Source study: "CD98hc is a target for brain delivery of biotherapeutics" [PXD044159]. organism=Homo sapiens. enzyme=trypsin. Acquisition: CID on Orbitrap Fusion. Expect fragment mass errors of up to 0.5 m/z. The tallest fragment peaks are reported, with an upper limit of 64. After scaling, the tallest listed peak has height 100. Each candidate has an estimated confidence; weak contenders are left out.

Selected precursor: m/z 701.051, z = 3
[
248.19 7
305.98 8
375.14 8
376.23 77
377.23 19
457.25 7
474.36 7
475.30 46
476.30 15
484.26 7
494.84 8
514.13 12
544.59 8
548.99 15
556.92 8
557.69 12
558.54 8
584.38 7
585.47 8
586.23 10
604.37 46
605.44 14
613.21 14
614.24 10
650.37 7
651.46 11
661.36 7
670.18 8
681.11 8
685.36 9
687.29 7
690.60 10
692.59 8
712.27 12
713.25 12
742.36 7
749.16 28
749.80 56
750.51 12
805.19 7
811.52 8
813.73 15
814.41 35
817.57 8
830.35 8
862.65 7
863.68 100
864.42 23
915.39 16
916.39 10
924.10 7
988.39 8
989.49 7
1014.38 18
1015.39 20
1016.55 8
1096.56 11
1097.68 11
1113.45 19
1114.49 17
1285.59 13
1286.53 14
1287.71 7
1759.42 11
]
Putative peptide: MQINAEEVVVGDLVEVK(tmt)
Est. probability: 99%
Modified residues: a TMT 6/10/11-plex tag on K17
Molecular formula: C89[13C]4H158N21[15N]O30S
Share of listed intensity explained: 55%
Backbone bonds with an ion: 9 of 16
Source protein: Sodium/potassium-transporting ATPase subunit alpha-2 (ATP1A2, P50993)
Protein positions: 176-192
Taxon: Homo sapiens
Residues whose order the peaks leave open: M1-E6, E7-V8, L13-V14
Fragment assignments:
mz,ion
376.23,y1
377.23,y1+i
457.25,y2-H2O
475.30,y2
476.30,y2+i
494.84,y7(2+)
544.59,y8(2+)
557.69,b10(2+)
586.23,b11(2+)
604.37,y3
605.44,y3+i
670.18,b6-NH3
685.36,y4-H2O
687.29,b6
749.80,b14(2+)
813.73,b15(2+)
863.68,b16(2+)
915.39,b8
916.39,b8+i
1014.38,b9
1113.45,b10
1114.49,b10+i
1285.59,b12